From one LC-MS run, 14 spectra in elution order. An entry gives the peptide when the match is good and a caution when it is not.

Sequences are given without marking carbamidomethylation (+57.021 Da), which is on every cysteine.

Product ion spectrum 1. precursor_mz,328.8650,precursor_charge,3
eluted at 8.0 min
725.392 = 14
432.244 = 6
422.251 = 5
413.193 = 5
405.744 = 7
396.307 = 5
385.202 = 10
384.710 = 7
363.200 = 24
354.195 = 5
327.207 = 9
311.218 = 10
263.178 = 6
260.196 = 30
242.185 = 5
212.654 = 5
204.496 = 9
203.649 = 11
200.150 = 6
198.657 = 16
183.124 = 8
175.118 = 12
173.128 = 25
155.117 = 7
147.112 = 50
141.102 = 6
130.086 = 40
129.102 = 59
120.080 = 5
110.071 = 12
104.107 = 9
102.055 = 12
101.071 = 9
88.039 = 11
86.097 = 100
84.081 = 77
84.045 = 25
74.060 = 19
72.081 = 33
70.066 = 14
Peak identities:
y1 +K 147.112
y1²⁺ 74.060
y2 +L 260.196
y4 +GD 432.244
b1 +(+26)-R 183.124
b2 +K 311.218
b3²⁺ +L 212.654
b6 +EGD 725.392
b6²⁺ 363.200
y1-H2O 129.102
y1-NH3 130.086
y2-H2O 242.185
b3-H2O²⁺ 203.649
b6-H2O²⁺ 354.195
a3 396.307
imm. E-H2O 84.045
imm. K-NH3 84.081
imm. L/I 86.097
imm. D 88.039
imm. E 102.055
Interpretation: (+26)-RKLEGDLK, high
Mods: an acetaldehyde adduct on the N-terminus
Mass error: -3.3 ppm
Explained intensity: 71%
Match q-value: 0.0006

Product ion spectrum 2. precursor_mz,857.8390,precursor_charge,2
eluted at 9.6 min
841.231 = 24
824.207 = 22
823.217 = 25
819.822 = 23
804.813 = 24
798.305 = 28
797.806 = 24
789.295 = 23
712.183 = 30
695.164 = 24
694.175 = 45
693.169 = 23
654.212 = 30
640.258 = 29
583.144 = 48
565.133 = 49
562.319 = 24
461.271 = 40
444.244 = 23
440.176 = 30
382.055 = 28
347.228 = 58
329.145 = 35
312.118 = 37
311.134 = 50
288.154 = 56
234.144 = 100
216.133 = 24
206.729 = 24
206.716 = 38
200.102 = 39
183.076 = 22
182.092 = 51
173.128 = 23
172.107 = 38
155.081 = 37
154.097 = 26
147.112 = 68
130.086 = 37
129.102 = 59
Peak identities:
y1 +K 147.112
y2 +S 234.144
y3 +L 347.228
y4 +N 461.271
y5 +T 562.319
b2 +QA 200.102
b3 +E 329.145
y1-H2O 129.102
y1-NH3 130.086
y2-H2O 216.133
y4-NH3 444.244
b2-H2O 182.092
b2-NH3 183.076
b3-H2O 311.134
b3-NH3 312.118
b4-H2O 440.176
b6-H2O 693.169
a2 172.107
Interpretation: QAEEAEEQANTNLSK + an iron(III) ion in place of three protons (+52.911 Da) (site open), high

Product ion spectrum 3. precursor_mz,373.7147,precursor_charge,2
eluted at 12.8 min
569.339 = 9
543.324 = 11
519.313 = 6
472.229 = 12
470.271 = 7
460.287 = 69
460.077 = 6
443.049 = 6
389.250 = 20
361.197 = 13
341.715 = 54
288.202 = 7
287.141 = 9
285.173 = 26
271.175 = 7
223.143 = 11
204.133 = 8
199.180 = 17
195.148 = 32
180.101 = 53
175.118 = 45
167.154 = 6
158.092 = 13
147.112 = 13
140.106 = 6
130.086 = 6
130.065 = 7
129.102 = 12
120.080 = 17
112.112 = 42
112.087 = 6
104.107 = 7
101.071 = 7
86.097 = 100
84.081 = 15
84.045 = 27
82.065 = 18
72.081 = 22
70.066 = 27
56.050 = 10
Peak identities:
y1 +K 147.112
y5 460.287
b1 +(+26)-L 140.106
b2 +M(ox) 287.141
y1-H2O 129.102
y1-NH3 130.086
y6-CH4SO 543.324
b2-CH4SO 223.143
a1 112.112
parent-CH4SO²⁺ 341.715
imm. K-NH3 84.081
imm. L/I 86.097
Interpretation: (+26)-LM(ox)GAGKK, moderate or DIGAGKGK as its M+1 isotope, very low
Another sequence also explains some of the peaks.

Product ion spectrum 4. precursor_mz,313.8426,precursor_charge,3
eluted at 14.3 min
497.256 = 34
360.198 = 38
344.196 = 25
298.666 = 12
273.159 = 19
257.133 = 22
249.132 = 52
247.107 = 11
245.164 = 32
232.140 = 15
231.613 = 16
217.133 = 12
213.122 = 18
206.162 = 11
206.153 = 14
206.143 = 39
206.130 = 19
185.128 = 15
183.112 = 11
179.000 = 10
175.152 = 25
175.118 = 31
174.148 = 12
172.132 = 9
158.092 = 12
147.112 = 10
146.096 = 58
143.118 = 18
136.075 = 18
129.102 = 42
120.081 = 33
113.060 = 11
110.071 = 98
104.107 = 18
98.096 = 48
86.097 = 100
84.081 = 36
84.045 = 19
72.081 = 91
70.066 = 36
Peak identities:
y1 +R 175.118
y2 +G 232.140
y3 +Q 360.198
y4 +H 497.256
y4²⁺ 249.132
y5²⁺ +V 298.666
b2 +(+26)-VF 273.159
b3 +A 344.196
y1-NH3 158.092
a1 98.096
a2 245.164
imm. V 72.081
imm. Q-NH3 84.045
imm. H 110.071
imm. F 120.081
Interpretation: (+26)-VFAVHQGR, high
Mods: an acetaldehyde adduct on the N-terminus
Mass error: -2.8 ppm
Explained intensity: 49%
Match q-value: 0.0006

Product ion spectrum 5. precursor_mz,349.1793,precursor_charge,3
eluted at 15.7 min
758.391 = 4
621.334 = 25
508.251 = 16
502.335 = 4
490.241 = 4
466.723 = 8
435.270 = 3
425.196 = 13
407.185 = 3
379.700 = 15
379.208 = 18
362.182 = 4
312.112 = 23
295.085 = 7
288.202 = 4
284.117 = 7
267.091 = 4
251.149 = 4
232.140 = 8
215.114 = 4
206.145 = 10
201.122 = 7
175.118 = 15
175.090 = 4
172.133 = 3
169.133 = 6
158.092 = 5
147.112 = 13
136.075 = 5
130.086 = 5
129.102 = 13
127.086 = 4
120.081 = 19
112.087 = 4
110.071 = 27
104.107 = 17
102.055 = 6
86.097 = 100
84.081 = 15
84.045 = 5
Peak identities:
y1 +R 175.118
y2 +G 232.140
y3 +F 379.208
y4 +E 508.251
y5 +L 621.334
y6 +H 758.391
y6²⁺ 379.700
b3 +(carb)-LMH 425.196
y1-NH3 158.092
y2-NH3 215.114
y3-NH3 362.182
y4-H2O 490.241
b3-H2O 407.185
a1 129.102
internal HL 251.149
imm. E-H2O 84.045
imm. L/I 86.097
imm. E 102.055
imm. H 110.071
imm. R-NH3 112.087
imm. F 120.081
Interpretation: (carb)-LMHLEFGR, moderate

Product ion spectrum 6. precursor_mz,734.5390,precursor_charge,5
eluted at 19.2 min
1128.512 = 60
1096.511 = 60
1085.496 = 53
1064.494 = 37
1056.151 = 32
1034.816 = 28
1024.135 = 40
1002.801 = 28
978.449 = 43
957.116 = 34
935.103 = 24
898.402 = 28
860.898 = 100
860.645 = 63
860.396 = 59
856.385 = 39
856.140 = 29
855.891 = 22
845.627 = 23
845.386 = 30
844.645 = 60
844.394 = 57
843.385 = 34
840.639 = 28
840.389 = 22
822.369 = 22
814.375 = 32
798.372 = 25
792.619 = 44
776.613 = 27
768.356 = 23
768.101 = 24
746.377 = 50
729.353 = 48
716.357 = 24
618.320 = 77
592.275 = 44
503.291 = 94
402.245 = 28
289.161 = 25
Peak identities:
y2 +NR 289.161
y3 +I 402.245
y4 +T 503.291
y5 +D 618.320
y6 +Q 746.377
y19²⁺ 1128.512
b9 978.449
b23³⁺ 898.402
y6-NH3 729.353
y7-H2O 843.385
y19-CH4SO²⁺ 1096.511
y7-H2O isotope 844.394
Interpretation: DIAN(deam)SPHELYRNNYATM(ox)RPDSTEIDQDTINR as its M+2 isotope, low or DIANSPHELYRN(deam)NYATM(ox)RPDSTEIDQDTINR as its M+2 isotope, very low or DIANSPHELYRNNYATM(ox)RPDSTEIDQDTINR as its M+3 isotope, very low
Deamidation and a 13C precursor both add about 1 Da.

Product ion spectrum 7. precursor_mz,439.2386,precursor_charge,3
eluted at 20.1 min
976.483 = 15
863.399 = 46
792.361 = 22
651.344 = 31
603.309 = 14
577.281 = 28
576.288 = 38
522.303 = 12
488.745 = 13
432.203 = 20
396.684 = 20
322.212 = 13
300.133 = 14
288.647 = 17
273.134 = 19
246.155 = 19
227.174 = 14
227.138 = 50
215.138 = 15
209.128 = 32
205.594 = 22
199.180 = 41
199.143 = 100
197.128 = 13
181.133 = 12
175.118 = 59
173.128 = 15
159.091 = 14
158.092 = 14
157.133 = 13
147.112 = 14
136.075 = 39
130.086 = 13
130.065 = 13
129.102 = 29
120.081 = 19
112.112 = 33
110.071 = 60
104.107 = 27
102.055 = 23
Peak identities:
y1 +R 175.118
y4 +HTY 576.288
y4²⁺ 288.647
y6 +TD 792.361
y6²⁺ 396.684
y7 +A 863.399
y7²⁺ 432.203
y8 +I 976.483
y8²⁺ 488.745
b2 +(+26)-LS 227.138
y1-NH3 158.092
b2-H2O 209.128
b3-H2O 322.212
a1 112.112
a2 199.143
internal II-CO 199.180
internal II 227.174
imm. H 110.071
imm. Y 136.075
Interpretation: (+26)-LSIIATDHTYR, high
Mods: an acetaldehyde adduct on the N-terminus
Mass error: +0.6 ppm
Explained intensity: 63%
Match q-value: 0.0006

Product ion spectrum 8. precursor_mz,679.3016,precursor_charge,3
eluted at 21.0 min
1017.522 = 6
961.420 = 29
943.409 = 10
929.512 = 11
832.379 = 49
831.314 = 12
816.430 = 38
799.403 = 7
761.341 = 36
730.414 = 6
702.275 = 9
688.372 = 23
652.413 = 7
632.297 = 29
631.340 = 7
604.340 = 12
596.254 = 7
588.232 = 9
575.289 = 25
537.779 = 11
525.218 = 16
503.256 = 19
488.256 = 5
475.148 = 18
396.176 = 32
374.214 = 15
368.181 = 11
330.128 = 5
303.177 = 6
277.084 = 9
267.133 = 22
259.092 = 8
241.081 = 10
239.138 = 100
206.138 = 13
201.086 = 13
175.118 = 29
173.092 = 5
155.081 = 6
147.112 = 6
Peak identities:
y1 +R 175.118
y4 +QAN 488.256
y5 +S 575.289
y6 +L 688.372
y7 +Q 816.430
y8 +I 929.512
b4 475.148
b5 +L 588.232
b6 +N 702.275
b7 +E 831.314
y7-NH3 799.403
Interpretation: (ac)-MEGDLNEM(ox)EIQLSQANR, high
Mods: acetylation on the N-terminus and oxidation on M8
Formula: C81H134N24O33S2
Mass error: -7.7 ppm
Explained intensity: 27%
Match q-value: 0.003

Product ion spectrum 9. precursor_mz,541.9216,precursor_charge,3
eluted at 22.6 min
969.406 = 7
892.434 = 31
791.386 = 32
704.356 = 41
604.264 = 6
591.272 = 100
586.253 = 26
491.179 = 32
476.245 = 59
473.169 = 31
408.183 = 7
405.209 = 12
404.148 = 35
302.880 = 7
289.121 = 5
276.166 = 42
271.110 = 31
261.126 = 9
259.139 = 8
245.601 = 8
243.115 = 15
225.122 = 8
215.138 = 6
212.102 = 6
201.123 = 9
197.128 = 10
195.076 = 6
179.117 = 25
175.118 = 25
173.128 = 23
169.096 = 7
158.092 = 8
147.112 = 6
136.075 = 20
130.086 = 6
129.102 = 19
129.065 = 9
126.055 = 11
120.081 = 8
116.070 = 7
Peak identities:
y1 +R 175.118
y2 +T 276.166
y3 +E 405.209
y4 +A 476.245
y5 +D 591.272
y6 +L 704.356
y7 +S 791.386
y8 +T 892.434
b2 +(ac)-M(ox)V 289.121
b3 +D 404.148
b4 +S 491.179
b5 +L 604.264
y1-NH3 158.092
y2-NH3 259.139
b2-CH4SO 225.122
b2-H2O 271.110
b4-H2O 473.169
b5-H2O 586.253
a2 261.126
internal SL-CO 173.128
internal SL 201.123
Interpretation: (ac)-M(ox)VDSLQTSLDAETR, high
Mods: acetylation on the N-terminus and oxidation on M1
Formula: C65H110N18O28S
Mass error: -1.7 ppm
Explained intensity: 75%
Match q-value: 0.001

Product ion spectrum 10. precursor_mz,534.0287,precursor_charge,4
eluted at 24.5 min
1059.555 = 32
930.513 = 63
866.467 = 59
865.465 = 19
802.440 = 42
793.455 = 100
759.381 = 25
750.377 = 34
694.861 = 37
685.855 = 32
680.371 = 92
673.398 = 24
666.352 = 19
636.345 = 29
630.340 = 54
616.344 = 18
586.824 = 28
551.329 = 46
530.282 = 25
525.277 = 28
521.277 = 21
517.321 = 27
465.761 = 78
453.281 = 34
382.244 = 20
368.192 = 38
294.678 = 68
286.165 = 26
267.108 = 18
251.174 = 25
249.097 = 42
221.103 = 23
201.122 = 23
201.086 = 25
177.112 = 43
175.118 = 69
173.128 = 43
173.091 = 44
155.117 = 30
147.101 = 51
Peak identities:
y1 +R 175.118
y4 +TFK 551.329
y5 +E 680.371
y6 +L 793.455
y7 +H 930.513
y7²⁺ 465.761
y8 +E 1059.555
y8²⁺ 530.282
y9²⁺ +L 586.824
y10²⁺ +S 630.340
y11²⁺ +E 694.861
y12²⁺ +E 759.381
b3 +(+26)-LKN 382.244
b4 +A 453.281
b5 +Y 616.344
y8-H2O²⁺ 521.277
y11-H2O²⁺ 685.855
y12-H2O²⁺ 750.377
b2-NH3 251.174
internal SL-CO 173.128
internal SL 201.122
internal EH-H2O 249.097
internal EH 267.108
Interpretation: (+26)-LKNAYEESLEHLETFKR, moderate

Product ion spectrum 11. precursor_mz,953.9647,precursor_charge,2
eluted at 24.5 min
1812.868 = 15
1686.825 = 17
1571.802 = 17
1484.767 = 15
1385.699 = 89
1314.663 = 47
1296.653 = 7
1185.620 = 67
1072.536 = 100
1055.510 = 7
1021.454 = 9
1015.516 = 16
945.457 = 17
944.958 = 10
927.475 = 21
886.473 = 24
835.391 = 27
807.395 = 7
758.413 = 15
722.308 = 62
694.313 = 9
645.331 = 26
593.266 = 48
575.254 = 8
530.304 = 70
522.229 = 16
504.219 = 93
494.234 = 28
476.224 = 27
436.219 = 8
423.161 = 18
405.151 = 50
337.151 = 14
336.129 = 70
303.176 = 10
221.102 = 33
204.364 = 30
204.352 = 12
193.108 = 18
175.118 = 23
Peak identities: -
Interpretation: not identified

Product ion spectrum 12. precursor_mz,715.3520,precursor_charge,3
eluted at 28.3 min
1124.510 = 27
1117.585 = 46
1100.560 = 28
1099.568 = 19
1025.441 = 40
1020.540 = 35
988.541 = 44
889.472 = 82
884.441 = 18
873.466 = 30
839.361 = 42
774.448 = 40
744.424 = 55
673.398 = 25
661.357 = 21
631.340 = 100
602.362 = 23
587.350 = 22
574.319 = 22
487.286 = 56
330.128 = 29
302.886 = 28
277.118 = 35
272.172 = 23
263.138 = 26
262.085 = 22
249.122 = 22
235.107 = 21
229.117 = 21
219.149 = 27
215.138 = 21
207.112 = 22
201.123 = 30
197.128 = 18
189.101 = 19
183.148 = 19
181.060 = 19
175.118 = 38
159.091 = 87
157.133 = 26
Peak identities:
y5 487.286
y6 +S 574.319
y7 +G 631.340
y8 +I 744.424
y9 +E 873.466
y10 +F 1020.540
b9 839.361
b10 +W 1025.441
b11 +V 1124.510
y2-NH3 201.123
imm. W 159.091
Interpretation: SSN(deam)AGHQGVWVFEIGSPATAK, low or SSNAGHQ(deam)GVWVFEIGSPATAK, very low
Positional isomers that this scan does not fully resolve.

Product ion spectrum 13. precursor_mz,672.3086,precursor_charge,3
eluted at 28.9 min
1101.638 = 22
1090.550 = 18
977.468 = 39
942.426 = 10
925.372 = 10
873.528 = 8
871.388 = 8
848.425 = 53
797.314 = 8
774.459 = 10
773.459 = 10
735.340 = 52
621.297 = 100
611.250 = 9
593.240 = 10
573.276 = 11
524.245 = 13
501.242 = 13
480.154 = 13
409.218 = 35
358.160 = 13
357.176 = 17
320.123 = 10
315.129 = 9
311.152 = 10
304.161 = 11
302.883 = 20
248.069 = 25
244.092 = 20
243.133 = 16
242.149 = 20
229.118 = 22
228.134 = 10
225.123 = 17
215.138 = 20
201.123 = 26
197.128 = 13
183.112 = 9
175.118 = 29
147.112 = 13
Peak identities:
y1 +R 175.118
y3 +FS 409.218
y4 +D 524.245
y5 +P 621.297
y5²⁺ 311.152
y6 +N 735.340
y7 +L 848.425
y8 +E 977.468
y9 +L 1090.550
b2 +SC 248.069
b5 +YSL 611.250
b7 +AD 797.314
b8 +Q 925.372
b4-H2O 480.154
b5-H2O 593.240
internal SL-H2O 183.112
internal SL 201.123
internal LE-CO 215.138
internal LE-H2O 225.123
internal LN 228.134
internal QL 242.149
internal LE 243.133
internal DQ 244.092
internal ADQ 315.129
internal DQL 357.176
Interpretation: SCYSLADQLELNPDFSR, very high
Mods: only the fixed ones
Formula: C86H131N23O31S
Mass error: -3.1 ppm
Explained intensity: 75%
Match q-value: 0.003

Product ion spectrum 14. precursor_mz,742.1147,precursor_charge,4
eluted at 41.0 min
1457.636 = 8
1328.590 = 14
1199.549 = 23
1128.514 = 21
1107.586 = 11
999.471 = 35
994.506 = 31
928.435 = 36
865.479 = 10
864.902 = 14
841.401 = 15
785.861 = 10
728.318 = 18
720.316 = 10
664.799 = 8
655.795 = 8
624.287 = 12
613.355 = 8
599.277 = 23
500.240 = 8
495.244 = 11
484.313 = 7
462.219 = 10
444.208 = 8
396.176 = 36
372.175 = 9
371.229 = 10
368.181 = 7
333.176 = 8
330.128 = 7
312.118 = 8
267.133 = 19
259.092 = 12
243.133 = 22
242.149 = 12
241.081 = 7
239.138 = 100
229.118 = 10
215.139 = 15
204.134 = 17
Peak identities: -
Interpretation: unidentified

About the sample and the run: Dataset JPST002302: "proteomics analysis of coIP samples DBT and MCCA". The analysed material came from Mus musculus. Co-immunoprecipitation proteomics from mouse hearts to examine interaction partners of BCKDH complex component DBT and of MCCA in wild type versus mitolnc-deficient mice. Specific antibody pull-downs are compared with IgG control pull-downs, with three biological replicates per group, each analysed as several runs. Sample details: genotype: wild type; treatment: anti-MCCA antibody pull-down. Peptides were produced with trypsin as the protease. The peptide ions were fragmented by HCD; the mass spectrometer was Q Exactive.